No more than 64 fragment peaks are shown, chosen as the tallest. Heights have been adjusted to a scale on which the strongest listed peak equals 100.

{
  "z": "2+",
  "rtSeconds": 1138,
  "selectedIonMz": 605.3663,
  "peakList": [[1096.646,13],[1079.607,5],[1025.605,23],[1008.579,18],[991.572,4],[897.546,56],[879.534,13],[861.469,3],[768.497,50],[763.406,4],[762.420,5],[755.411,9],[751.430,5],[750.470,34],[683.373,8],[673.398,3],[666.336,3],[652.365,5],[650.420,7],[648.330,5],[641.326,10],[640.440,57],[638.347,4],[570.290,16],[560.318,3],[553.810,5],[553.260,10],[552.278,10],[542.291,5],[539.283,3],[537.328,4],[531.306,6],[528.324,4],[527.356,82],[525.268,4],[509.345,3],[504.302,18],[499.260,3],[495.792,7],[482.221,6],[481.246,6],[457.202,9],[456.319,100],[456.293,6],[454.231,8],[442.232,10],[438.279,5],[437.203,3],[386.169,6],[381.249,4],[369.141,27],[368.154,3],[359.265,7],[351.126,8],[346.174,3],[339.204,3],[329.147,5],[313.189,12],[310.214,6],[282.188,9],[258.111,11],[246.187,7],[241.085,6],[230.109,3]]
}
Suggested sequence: LAQEQIAPLVK 99%
Mods: none | Elemental formula: C55H96N14O16 | Mass error: +4.3 ppm | Observed mass: 1208.718 Da | Order not fixed by the main ion series: L9-K11
Assignments:
- 258.111: internal QE
- 310.214: internal PLV
- 313.189: b(3)
- 329.147: internal AQE
- 359.265: y(3)
- 368.154: internal QEQ-H2O
- 381.249: internal APLV
- 386.169: internal QEQ
- 442.232: b(4)
- 456.319: y(4)
- 457.202: internal AQEQ
- 504.302: y(9)-H2O^2+
- 527.356: y(5)
- 542.291: a(5)
- 552.278: b(5)-H2O
- 553.260: b(5)-NH3
- 570.290: b(5)
- 640.440: y(6)
- 666.336: b(6)-NH3
- 683.373: b(6)
- 768.497: y(7)
- 879.534: y(8)-H2O
- 897.546: y(8)
- 1008.579: y(9)-NH3
- 1025.605: y(9)
- 1079.607: y(10)-NH3
- 1096.646: y(10)

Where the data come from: Protease for the digest: trypsin. The mass spectrometer was timsTOF Pro.